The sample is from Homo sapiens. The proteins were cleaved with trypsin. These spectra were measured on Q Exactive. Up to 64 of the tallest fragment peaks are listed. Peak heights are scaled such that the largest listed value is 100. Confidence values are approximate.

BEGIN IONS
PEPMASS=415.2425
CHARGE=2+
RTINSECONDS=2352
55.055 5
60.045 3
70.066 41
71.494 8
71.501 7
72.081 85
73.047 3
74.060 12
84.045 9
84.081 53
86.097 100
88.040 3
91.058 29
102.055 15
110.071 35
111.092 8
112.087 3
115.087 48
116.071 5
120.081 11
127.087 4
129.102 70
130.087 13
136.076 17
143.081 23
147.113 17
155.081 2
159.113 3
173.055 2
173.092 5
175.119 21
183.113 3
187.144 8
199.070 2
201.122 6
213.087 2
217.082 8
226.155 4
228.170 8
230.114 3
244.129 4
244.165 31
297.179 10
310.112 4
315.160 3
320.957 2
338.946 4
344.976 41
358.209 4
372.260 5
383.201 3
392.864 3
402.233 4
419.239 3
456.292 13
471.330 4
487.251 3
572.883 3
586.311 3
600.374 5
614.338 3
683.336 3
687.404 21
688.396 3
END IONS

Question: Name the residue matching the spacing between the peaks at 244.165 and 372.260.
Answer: Measured gap 128.095 versus residue mass 128.095: a match to lysine (K).

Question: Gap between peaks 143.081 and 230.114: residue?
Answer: Taking the difference yields 87.033, in agreement with serine (S), residue mass 87.032.

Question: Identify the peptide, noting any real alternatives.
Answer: [Carbamyl]-VSEVKPK
Probability correct: 85%
Next best: other (15%)

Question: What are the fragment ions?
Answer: 72.081 is immonium V; 129.102 is y1-H2O+; 84.081 is immonium K-NH3; 115.087 is a1+; 70.066 is immonium P; 244.165 is y2+; 143.081 is b1+; 687.404 is y6+; 147.113 is y1+; 102.055 is immonium E; 130.087 is y1-NH3+; 84.045 is immonium E-H2O; 600.374 is y5+; 372.260 is y3+; 471.330 is y4+; 226.155 is y2-H2O+; 586.311 is b5+; 60.045 is immonium S; 230.114 is b2+

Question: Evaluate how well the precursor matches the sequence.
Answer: From the calculated m/z, 415.2425, an error of -0.1 ppm follows.

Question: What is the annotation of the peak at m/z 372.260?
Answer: The peak at m/z 372.260 belongs to y3+, i.e. the last 3 residues (KPK), charge 1+.

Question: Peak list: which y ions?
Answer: y1, y2, y3, y4, y5 and y6.